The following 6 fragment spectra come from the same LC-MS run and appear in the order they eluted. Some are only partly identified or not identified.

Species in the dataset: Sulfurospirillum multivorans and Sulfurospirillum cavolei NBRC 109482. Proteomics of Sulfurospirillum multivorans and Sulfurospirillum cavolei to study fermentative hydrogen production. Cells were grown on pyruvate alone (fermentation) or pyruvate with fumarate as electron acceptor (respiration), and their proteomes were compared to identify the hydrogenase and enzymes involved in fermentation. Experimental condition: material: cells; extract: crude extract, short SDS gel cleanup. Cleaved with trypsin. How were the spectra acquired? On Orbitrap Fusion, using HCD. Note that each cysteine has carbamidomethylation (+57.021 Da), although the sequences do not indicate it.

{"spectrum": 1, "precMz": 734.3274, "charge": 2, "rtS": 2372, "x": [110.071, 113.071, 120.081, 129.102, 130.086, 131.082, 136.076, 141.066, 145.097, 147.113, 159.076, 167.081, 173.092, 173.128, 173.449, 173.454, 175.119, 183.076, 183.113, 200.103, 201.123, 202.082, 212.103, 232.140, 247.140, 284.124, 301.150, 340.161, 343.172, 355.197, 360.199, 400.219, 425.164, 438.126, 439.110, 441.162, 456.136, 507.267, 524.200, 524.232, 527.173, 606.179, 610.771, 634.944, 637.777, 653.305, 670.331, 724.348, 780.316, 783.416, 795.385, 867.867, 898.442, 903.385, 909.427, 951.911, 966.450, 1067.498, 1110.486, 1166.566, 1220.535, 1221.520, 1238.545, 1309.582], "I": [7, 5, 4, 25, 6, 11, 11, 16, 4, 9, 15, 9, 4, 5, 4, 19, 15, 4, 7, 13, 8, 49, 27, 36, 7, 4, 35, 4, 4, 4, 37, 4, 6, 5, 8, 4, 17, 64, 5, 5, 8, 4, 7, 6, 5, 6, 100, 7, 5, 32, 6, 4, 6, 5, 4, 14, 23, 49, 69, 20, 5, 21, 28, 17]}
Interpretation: GTAQN[-17.0265]DDIYFQGR, probability 0.75
Peak assignments: y1 at 175.119 | y2 at 232.140 | y3 at 360.199 | y4 at 507.267 | y5 at 670.331 | y6 at 783.416 | y7 at 898.442 | y9 at 1110.486 | y10 at 1238.545 | y11 at 1309.582 | b2 at 159.076 | y3-NH3 at 343.172 | y5-NH3 at 653.305 | y10-H2O at 1220.535 | y10-NH3 at 1221.520 | y10-H2O++ at 610.771 | b2-H2O at 141.066 | b3-H2O at 212.103 | b4-H2O at 340.161 | b8-H2O at 780.316 | a2 at 131.082 | int TA-CO at 145.097 | int TA at 173.092 | int AQ at 200.103 | int TAQ at 301.150 | int N[-17.0265]DDI at 441.162 | int QN[-17.0265]DD at 456.136 | immonium F at 120.081 | immonium Y at 136.076

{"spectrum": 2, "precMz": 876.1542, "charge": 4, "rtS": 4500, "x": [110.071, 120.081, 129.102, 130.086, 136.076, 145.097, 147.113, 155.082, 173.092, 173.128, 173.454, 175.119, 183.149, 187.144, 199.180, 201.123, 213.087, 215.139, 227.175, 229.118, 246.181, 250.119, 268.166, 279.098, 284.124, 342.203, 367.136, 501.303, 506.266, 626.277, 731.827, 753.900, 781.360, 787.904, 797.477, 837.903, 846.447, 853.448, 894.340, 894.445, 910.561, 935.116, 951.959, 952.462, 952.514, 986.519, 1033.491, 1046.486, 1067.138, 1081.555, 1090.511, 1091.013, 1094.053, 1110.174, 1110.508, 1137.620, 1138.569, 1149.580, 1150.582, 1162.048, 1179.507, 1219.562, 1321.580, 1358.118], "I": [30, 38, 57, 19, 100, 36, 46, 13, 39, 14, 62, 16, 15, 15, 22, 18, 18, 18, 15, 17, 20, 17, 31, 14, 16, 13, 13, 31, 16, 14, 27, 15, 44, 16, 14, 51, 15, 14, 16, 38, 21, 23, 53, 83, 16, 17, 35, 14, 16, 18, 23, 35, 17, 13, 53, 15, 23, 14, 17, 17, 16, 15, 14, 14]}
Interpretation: ATLSNYHNYDAANYDLIVCFTNRYDEMVK via the M+1 peak, probability 0.80; ATLSNYHNYDAAN[+0.9840]YDLIVCFTNRYDEMVK, probability 0.10
The 1 Da shift has two readings: isotope or deamidation.
Protein: Methyl-accepting chemotaxis protein (SMUL_2132, A0AA86AM73)
Peak assignments (first sequence): y1 at 147.113 | y2 at 246.181 | y4 at 506.266 | y11++ at 731.827 | y12++ at 781.360 | y13++ at 837.903 | y14++ at 894.445 | y15++ at 951.959 | y16++ at 1033.491 | y17++ at 1090.511 | y27+++ at 1110.174 | b2 at 173.092 | b10 at 1179.507 | b12 at 1321.580 | y1-H2O at 129.102 | y1-NH3 at 130.086 | b2-H2O at 155.082 | b3-H2O at 268.166 | a2 at 145.097 | int LS-CO at 173.128 | int TL-CO at 187.144 | int LI-CO at 199.180 | int LS at 201.123 | int TL at 215.139 | int LI at 227.175 | int DL at 229.118 | int YD at 279.098 | int DLI at 342.203 | immonium H at 110.071 | immonium F at 120.081 | immonium Y at 136.076 | y15++ isotope at 952.462 | y17++ isotope at 1091.013 | y27+++ isotope at 1110.508

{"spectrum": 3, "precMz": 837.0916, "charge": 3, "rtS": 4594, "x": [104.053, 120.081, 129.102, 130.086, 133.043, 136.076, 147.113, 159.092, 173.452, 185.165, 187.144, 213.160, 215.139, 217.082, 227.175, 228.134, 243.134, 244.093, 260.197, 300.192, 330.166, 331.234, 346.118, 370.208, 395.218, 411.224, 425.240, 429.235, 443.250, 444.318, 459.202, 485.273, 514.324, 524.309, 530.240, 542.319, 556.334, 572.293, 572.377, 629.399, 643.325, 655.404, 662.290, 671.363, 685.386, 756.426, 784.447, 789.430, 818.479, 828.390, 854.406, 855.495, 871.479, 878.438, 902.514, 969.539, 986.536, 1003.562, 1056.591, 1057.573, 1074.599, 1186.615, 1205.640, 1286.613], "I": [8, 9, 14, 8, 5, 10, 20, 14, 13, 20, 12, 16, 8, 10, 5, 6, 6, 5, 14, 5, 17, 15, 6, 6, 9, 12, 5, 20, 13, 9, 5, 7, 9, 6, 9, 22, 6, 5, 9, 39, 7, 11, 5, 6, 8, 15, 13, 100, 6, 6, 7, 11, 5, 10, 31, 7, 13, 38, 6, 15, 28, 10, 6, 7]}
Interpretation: LVSEILESN[+0.9840]GSSSMATICGGALALK, probability 0.90
Protein: Polyribonucleotide nucleotidyltransferase (pnp, A0AA86DXI2)
Peak assignments: y1 at 147.113 | y2 at 260.197 | y3 at 331.234 | y4 at 444.318 | y6 at 572.377 | y7 at 629.399 | y8 at 789.430 | y8++ at 395.218 | y9 at 902.514 | y10 at 1003.562 | y11 at 1074.599 | y12 at 1205.640 | b2 at 213.160 | b3 at 300.192 | b4 at 429.235 | b5 at 542.319 | b6 at 655.404 | b7 at 784.447 | b8 at 871.479 | y1-H2O at 129.102 | y1-NH3 at 130.086 | y9-NH3++ at 443.250 | y10-NH3 at 986.536 | y11-H2O at 1056.591 | y11-NH3 at 1057.573 | y18-H2O++ at 854.406 | b4-H2O at 411.224 | b5-H2O at 524.309 | b13-H2O at 1286.613 | a2 at 185.165 | a5 at 514.324 | int TI-CO at 187.144 | int TI at 215.139 | int SE at 217.082 | int IL at 227.175 | int EI at 243.134 | int SEI at 330.166 | int CGGA at 346.118 | immonium M at 104.053 | immonium C(cam) at 133.043

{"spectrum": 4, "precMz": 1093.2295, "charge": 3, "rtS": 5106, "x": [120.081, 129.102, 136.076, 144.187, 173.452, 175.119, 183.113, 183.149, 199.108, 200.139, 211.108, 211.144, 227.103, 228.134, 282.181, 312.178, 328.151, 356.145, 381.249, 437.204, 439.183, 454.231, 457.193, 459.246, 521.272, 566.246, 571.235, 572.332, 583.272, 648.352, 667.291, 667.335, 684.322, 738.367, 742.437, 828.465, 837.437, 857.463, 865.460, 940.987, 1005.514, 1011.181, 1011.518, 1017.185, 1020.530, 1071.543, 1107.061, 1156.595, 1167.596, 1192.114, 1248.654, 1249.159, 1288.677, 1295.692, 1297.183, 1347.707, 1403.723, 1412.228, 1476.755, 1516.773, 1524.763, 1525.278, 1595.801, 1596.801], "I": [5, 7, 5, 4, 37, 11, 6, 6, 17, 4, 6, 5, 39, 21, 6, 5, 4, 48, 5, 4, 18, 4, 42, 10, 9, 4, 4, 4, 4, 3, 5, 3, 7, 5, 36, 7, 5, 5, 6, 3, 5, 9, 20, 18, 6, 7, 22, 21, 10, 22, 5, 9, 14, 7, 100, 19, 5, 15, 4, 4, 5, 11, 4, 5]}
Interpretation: LNPEETPIAVANFATLANDKFYDGLIFHR via the M+1 peak, probability 0.99
Protein: Peptidyl-prolyl cis-trans isomerase (ppiA, A0AA86AKK2)
Peak assignments: y1 at 175.119 | y2 at 312.178 | y3 at 459.246 | y4 at 572.332 | y6 at 742.437 | y7 at 857.463 | y8 at 1020.530 | y9 at 1167.596 | y10 at 1295.692 | y10++ at 648.352 | y12 at 1524.763 | y13 at 1595.801 | y16++ at 940.987 | y18++ at 1071.543 | y19++ at 1107.061 | y20++ at 1156.595 | y21++ at 1192.114 | y22++ at 1248.654 | y23++ at 1297.183 | y24++ at 1347.707 | y25++ at 1412.228 | y26++ at 1476.755 | y27++ at 1525.278 | y27+++ at 1017.185 | b2 at 228.134 | b4 at 454.231 | b5 at 583.272 | b6 at 684.322 | y17-H2O++ at 1005.514 | y23-NH3++ at 1288.677 | y25-NH3++ at 1403.723 | y27-NH3++ at 1516.773 | b2-NH3 at 211.108 | b4-NH3 at 437.204 | b5-NH3 at 566.246 | b6-NH3 at 667.291 | a2 at 200.139 | int PI-CO at 183.149 | int TP at 199.108 | int PI at 211.144 | int PE at 227.103 | int PIA at 282.181 | int ETP at 328.151 | int PEE at 356.145 | int PIAV at 381.249 | int PEET at 457.193 | int PEETPI at 667.335 | immonium F at 120.081 | immonium Y at 136.076 | y22++ isotope at 1249.159 | y13 isotope at 1596.801

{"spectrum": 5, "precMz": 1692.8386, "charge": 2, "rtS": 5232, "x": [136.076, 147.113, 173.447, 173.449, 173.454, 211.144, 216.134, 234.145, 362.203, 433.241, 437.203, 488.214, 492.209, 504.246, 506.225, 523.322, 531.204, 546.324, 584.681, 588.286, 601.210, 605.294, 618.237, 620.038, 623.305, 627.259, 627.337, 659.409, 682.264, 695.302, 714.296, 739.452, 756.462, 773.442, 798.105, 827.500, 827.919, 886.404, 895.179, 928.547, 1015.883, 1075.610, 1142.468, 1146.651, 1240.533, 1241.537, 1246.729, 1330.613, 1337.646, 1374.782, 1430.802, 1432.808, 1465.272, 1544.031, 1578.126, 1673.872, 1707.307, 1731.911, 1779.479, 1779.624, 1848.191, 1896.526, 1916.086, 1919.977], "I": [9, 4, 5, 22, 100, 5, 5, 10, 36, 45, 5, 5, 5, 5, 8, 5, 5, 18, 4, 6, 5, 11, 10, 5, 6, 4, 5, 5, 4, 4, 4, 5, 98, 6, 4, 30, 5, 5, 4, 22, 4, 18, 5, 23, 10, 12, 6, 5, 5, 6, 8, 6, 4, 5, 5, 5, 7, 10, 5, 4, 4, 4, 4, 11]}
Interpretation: TAYTSVSSDDNVILGMGN[+0.9840]GAGGAVAFTAPLIAGASK, probability 0.70; TAYTSVSSDDN[+0.9840]VILGMGNGAGGAVAFTAPLIAGASK, probability 0.15
Localization is not certain.
Protein: Outer membrane porin (SMUL_0627, A0AA86ALN7)
Peak assignments (first sequence): y1 at 147.113 | y2 at 234.145 | y4 at 362.203 | y5 at 433.241 | y6 at 546.324 | y7 at 659.409 | y8 at 756.462 | y9 at 827.500 | y10 at 928.547 | y11 at 1075.610 | y12 at 1146.651 | y16 at 1430.802 | y19 at 1673.872 | b4 at 437.203 | b6 at 623.305 | b12 at 1240.533 | y2-H2O at 216.134 | b5-H2O at 506.225 | b6-H2O at 605.294 | int PL at 211.144 | int PLIAGA at 523.322 | immonium Y at 136.076 | b12 isotope at 1241.537

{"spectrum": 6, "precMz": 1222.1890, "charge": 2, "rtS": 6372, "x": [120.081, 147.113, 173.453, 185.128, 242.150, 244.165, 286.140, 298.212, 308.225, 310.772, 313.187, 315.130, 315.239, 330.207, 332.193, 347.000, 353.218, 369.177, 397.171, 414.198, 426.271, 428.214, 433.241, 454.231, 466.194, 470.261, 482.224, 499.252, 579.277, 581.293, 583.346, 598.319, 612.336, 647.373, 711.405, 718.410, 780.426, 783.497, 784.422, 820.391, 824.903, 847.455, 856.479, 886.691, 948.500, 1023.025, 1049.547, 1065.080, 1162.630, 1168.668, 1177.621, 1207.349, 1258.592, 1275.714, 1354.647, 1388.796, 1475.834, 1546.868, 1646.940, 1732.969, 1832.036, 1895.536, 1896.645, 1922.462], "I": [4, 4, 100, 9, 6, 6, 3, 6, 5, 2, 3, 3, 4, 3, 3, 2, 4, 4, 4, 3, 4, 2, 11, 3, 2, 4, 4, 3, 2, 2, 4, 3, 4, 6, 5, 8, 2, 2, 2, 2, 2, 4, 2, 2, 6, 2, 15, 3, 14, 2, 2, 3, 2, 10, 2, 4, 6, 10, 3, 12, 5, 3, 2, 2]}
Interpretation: IALQN[+0.9840]AVSVASLLLTTEATITNAK, probability 0.95
Protein: Chaperonin GroEL (groL, A0AA86AMM9)
Peak assignments: y1 at 147.113 | y3 at 332.193 | y4 at 433.241 | y6 at 647.373 | y7 at 718.410 | y8 at 847.455 | y9 at 948.500 | y10 at 1049.547 | y11 at 1162.630 | y12 at 1275.714 | y13 at 1388.796 | y14 at 1475.834 | y15 at 1546.868 | y17 at 1732.969 | y18 at 1832.036 | b2 at 185.128 | b3 at 298.212 | b4 at 426.271 | b6 at 612.336 | b7 at 711.405 | y21-NH3++ at 1065.080 | b8-H2O at 780.426 | int LQ at 242.150 | int N[+0.9840]AV at 286.140 | int ALQ at 313.187 | int QN[+0.9840]A at 315.130 | int QN[+0.9840]AV at 414.198 | int ALQN[+0.9840] at 428.214